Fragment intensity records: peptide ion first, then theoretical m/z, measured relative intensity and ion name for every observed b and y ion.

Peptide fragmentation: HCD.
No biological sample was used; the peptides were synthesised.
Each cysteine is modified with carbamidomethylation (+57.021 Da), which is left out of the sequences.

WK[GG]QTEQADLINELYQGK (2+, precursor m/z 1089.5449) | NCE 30
851.426/100 [y7]
495.256/91 [y4]
429.224/82 [b2]
557.283/79 [b3]
332.193/60 [y3]
204.134/51 [y2]
608.340/51 [y5]
1263.658/49 [y11]
1192.621/48 [y10]
964.510/45 [y8]
1077.594/37 [y9]
737.383/36 [y6]
1749.865/29 [y15]
1391.717/28 [y12]
996.505/25 [y16++]
787.373/24 [b5]
915.432/24 [b6]
1621.807/24 [y14]
1520.759/23 [y13]
986.469/20 [b7]
1327.664/20 [b10]
1214.580/18 [b9]
658.331/13 [b4]
785.878/13 [b12++]
1101.496/12 [b8]
147.113/6 [y1]

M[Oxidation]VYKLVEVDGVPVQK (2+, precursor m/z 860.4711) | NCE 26
471.293/100 [y4]
1249.650/20 [b11]
410.174/19 [b3]
627.382/19 [y6]
1069.589/17 [y10]
970.520/16 [y9]
275.171/15 [y2]
247.111/14 [b2]
1182.673/14 [y11]
651.353/13 [b5]
750.422/12 [b6]
841.478/11 [y8]
742.409/10 [y7]
737.419/9 [y13++]
1093.560/8 [b9]
538.269/6 [b4]
147.113/5 [y1]
575.794/5 [b10++]
655.888/5 [y12++]
879.464/5 [b7]
1310.768/5 [y12]
978.533/4 [b8]
1150.581/4 [b10]
1473.831/4 [y13]
374.240/3 [y3]
570.361/2 [y5]
625.328/2 [b11++]
1445.771/2 [b13]

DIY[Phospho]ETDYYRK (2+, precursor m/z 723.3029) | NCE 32
1217.487/100 [y8]
845.415/80 [y6]
974.458/77 [y7]
629.341/71 [y4]
609.247/64 [y8++]
472.148/54 [b3]
744.367/46 [y5]
229.118/42 [b2]
466.277/26 [y3]
665.789/21 [y9++]
303.214/15 [y2]
601.191/12 [b4]
147.113/7 [y1]
423.211/5 [y6++]
702.238/4 [b5]
1299.493/4 [b9]
487.733/3 [y7++]
817.265/3 [b6]
650.250/1 [b9++]

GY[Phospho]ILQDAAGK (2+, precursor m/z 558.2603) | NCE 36
301.058/100 [b2]
702.378/31 [y7]
414.142/28 [b3]
461.235/19 [y5]
589.294/18 [y6]
204.134/16 [y2]
346.208/16 [y4]
275.171/15 [y3]
815.462/11 [y8]
147.113/6 [y1]
527.227/2 [b4]

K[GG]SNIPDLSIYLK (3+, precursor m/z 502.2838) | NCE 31
444.220/100 [b3]
948.540/92 [y8]
557.304/84 [b4]
474.774/81 [y8++]
623.376/55 [y5]
851.487/46 [y7]
736.460/37 [y6]
769.384/32 [b6]
423.260/27 [y3]
536.344/18 [y4]
330.177/17 [b2]
147.113/14 [y1]
260.197/13 [y2]
368.734/3 [y6++]
882.468/3 [b7]
441.738/2 [b7++]

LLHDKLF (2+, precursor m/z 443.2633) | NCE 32
330.179/100 [y5++]
166.086/58 [y1]
659.351/41 [y5]
386.721/23 [y6++]
607.356/22 [b5]
522.292/18 [y4]
364.234/17 [b3]
772.435/17 [y6]
407.265/13 [y3]
479.261/11 [b4]
227.175/8 [b2]
279.170/8 [y2]
720.440/6 [b6]
304.182/4 [b5++]
360.724/3 [b6++]

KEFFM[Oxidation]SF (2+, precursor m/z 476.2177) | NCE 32
166.086/100 [y1]
552.282/75 [b4]
253.118/48 [y2]
405.213/26 [b3]
258.145/21 [b2]
350.162/11 [b5++]
699.317/11 [b5]
786.349/10 [b6]
400.154/8 [y3]

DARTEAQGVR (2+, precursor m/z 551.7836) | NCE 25
494.270/100 [y9++]
175.119/4 [y1]
530.305/4 [y5]
573.263/4 [b5]
928.448/4 [b9]
760.395/3 [y7]
343.172/2 [b3]
458.752/2 [y8++]
772.358/1 [b7]

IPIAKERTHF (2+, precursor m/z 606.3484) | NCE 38
888.469/100 [y7]
549.806/80 [y9++]
211.144/50 [b2]
1001.553/40 [y8]
817.432/30 [y6]
689.337/19 [y5]
1098.605/19 [y9]
444.738/16 [y7++]
501.280/14 [y8++]
560.294/10 [y4]
303.145/6 [y2]
409.219/6 [y6++]
395.265/4 [b4]
166.086/3 [y1]
324.228/3 [b3]
523.809/2 [b9++]

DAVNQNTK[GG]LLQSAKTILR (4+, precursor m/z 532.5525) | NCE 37
788.499/100 [y7]
916.557/74 [y8]
187.071/72 [b2]
502.335/60 [y4]
515.324/49 [y9++]
571.866/45 [y10++]
1029.641/44 [y9]
630.430/40 [y5]
1142.726/36 [y10]
701.467/34 [y6]
175.119/29 [y1]
692.935/29 [y11++]
800.481/28 [y13++]
743.459/23 [y12++]
458.782/20 [y8++]
401.287/19 [y3]
394.753/14 [y7++]
288.203/13 [y2]
286.140/9 [b3]
921.531/5 [y15++]
533.990/4 [y13+++]

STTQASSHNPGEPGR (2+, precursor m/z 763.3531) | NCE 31
612.310/100 [y6]
329.193/92 [y3]
914.396/49 [b9]
1037.476/43 [y10]
726.353/40 [y7]
669.313/37 [y13++]
1197.513/34 [b12]
1108.513/30 [y11]
863.412/25 [y8]
950.444/23 [y9]
800.353/15 [b8]
618.789/13 [y12++]
554.760/10 [y11++]
489.230/9 [b5]
189.087/7 [b2]
515.257/7 [y5]
1236.572/7 [y12]
418.193/6 [b4]
719.837/6 [y14++]
175.119/5 [y1]
519.242/5 [y10++]
432.210/3 [y8++]
458.236/3 [y4]
1337.619/3 [y13]
232.140/2 [y2]
475.726/2 [y9++]
576.262/2 [b6]
663.294/2 [b7]
1011.449/2 [b10]
1068.470/2 [b11]

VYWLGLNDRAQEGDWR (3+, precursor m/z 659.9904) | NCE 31
708.834/100 [y12++]
858.416/92 [y14++]
765.376/65 [y13++]
361.198/63 [y2]
263.139/19 [b2]
449.218/16 [b3]
939.948/14 [y15++]
680.324/10 [y11++]
509.247/9 [y8++]
623.782/7 [y10++]
175.119/3 [y1]
533.247/3 [y4]
562.302/2 [b4]
566.760/2 [y9++]
662.289/2 [y5]
861.385/2 [y7]

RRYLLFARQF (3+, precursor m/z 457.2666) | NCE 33
668.352/100 [y5]
521.283/75 [y4]
166.086/54 [y1]
781.436/32 [y6]
538.827/30 [b8++]
425.258/27 [b6++]
460.777/27 [b7++]
157.108/21 [b2++]
450.246/11 [y3]
351.724/10 [b5++]
295.182/9 [b4++]
238.640/8 [b3++]
894.520/7 [y7]
1057.583/7 [y8]
313.210/5 [b2]
294.145/4 [y2]
334.679/3 [y5++]
391.221/3 [y6++]
607.346/3 [y9++]
702.441/3 [b5]
920.547/3 [b7]

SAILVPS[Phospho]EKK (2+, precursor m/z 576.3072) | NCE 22
668.302/100 [y5]
272.160/75 [b3]
385.245/67 [b4]
880.454/66 [y7]
484.313/51 [b5]
767.370/50 [y6]
497.273/35 [y8++]
159.076/12 [b2]
993.538/9 [y8]
275.208/8 [y2]
147.113/5 [y1]
440.731/5 [y7++]